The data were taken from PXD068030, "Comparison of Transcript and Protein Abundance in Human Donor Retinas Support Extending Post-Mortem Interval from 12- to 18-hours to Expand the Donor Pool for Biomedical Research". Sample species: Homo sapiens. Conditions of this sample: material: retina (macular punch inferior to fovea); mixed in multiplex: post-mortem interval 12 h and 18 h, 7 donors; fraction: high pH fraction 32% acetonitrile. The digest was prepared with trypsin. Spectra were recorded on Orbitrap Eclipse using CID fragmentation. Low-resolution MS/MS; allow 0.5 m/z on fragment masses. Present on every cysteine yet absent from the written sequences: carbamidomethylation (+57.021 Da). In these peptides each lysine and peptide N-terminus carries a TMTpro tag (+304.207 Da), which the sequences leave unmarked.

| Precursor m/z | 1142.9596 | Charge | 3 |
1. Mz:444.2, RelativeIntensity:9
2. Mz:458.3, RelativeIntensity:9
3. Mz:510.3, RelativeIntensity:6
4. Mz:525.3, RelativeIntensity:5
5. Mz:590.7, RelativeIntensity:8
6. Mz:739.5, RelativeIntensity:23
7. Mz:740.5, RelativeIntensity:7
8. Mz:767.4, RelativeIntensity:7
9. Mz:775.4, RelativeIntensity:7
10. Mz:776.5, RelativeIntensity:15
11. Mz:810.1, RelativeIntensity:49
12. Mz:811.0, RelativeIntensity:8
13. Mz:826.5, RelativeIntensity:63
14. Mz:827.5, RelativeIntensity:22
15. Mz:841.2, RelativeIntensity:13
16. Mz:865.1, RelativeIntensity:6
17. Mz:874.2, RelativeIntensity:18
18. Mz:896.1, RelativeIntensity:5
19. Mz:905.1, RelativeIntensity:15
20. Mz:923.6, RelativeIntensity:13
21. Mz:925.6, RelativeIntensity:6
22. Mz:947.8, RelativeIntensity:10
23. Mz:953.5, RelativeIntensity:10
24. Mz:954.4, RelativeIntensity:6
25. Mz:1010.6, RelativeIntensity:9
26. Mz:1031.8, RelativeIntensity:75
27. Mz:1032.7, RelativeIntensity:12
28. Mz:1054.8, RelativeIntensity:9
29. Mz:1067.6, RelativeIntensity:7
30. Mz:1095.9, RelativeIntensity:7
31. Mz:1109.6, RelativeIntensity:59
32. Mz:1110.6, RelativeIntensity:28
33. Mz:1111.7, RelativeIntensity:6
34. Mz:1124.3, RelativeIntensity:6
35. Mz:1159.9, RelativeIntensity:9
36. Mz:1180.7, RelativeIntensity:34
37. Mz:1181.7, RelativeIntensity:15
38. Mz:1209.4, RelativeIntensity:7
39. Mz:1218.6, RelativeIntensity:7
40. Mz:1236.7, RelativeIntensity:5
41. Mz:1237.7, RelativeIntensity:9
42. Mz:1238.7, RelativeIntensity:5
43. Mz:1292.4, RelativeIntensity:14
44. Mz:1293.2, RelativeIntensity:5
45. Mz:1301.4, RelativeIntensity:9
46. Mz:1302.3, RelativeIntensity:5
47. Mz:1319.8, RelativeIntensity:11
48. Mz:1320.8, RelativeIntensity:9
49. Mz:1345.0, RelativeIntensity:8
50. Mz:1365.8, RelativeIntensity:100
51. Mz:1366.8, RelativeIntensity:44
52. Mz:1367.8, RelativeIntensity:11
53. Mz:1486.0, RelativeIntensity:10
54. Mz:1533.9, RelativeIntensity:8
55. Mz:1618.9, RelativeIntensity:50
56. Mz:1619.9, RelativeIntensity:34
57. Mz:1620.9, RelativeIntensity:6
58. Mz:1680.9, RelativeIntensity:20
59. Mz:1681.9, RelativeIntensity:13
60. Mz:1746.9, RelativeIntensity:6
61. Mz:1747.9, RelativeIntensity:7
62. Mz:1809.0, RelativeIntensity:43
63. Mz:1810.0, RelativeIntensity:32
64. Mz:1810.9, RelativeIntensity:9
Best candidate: GLTTVFSGIGQPAFQPDSPLPSVSPALSPVR [very high]
Error: +1.5 ppm; Intensity explained: 87%; Bond coverage: 17 of 30; Source protein: Espin (ESPN, B1AK53); Residues: 673-703; Species: Homo sapiens; Order taken from the database: G1-V5, P12-A13, D17-S18, P19-L20, P21-S22, P25-L27, S28-R31
Ion assignments: 458.3 y4; 739.5 y7; 740.5 y7 13C; 767.4 b13++; 776.5 b5; 810.1 y16++; 826.5 y8; 827.5 y8 13C; 841.2 b14++; 865.1 y17-H2O++; 874.2 y17++; 896.1 b15-H2O++; 905.1 b15++; 923.6 b6; 925.6 y9; 947.8 y18++; 953.5 b16++; 1010.6 b7; 1031.8 y20++; 1054.8 b18++; 1067.6 b8; 1095.9 y21++; 1109.6 y11; 1110.6 y11 13C; 1124.3 y22++; 1159.9 b20++; 1180.7 b9 or y23++; 1209.4 y24++; 1237.7 b10; 1238.7 b10 13C; 1292.4 b23-H2O++; 1301.4 b23++; 1319.8 y13; 1320.8 y13 13C; 1345.0 b24++; 1365.8 b11; 1366.8 b11 13C; 1533.9 b13; 1618.9 y16; 1619.9 y16 13C; 1680.9 b14; 1681.9 b14 13C; 1746.9 y17; 1747.9 y17 13C; 1809.0 b15; 1810.0 b15 13C